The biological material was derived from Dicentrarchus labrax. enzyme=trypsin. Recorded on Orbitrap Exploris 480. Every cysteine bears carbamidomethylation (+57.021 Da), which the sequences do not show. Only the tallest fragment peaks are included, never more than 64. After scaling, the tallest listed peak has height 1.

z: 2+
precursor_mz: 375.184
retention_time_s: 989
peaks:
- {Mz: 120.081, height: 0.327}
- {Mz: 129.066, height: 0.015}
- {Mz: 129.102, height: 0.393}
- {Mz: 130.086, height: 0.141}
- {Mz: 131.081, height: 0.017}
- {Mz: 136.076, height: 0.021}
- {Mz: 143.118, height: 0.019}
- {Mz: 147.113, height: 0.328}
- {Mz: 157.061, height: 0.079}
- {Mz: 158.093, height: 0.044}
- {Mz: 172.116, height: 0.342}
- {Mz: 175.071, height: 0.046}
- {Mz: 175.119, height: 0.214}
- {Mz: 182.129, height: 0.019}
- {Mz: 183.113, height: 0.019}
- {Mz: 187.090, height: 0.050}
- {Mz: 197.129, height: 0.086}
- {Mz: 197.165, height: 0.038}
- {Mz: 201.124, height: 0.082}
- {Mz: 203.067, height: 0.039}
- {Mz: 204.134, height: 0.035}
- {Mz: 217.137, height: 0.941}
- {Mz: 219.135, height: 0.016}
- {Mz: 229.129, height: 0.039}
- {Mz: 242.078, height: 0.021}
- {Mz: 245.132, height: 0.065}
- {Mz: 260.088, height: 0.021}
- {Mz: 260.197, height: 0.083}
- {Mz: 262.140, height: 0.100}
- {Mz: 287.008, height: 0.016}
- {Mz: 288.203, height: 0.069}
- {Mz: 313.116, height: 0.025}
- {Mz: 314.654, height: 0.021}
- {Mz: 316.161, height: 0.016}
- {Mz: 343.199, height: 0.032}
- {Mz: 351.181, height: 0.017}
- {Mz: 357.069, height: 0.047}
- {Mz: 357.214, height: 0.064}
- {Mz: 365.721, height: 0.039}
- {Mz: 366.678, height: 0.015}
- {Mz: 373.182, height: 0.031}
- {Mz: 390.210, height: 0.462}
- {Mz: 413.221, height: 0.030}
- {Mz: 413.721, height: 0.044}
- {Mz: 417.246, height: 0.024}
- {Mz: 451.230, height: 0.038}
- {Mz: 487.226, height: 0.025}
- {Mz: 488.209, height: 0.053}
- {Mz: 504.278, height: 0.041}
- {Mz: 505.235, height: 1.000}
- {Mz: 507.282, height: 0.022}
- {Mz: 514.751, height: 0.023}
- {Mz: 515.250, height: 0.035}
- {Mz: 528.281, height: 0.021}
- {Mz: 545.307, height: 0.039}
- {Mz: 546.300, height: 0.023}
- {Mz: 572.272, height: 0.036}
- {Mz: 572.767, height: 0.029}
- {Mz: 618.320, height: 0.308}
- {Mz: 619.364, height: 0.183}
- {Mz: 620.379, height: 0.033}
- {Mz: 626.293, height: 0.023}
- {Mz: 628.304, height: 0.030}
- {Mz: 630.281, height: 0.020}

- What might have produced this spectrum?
  MIDGSAR
ID confidence: highly likely, 95%

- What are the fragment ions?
  175.119 y1
390.210 y4
505.235 y5
618.320 y6
245.132 b2
158.093 y1-NH3
229.129 y2-NH3
316.161 y3-NH3
373.182 y4-NH3
487.226 y5-H2O
488.209 y5-NH3
217.137 a2
242.078 internal DGS-H2O
260.088 internal DGS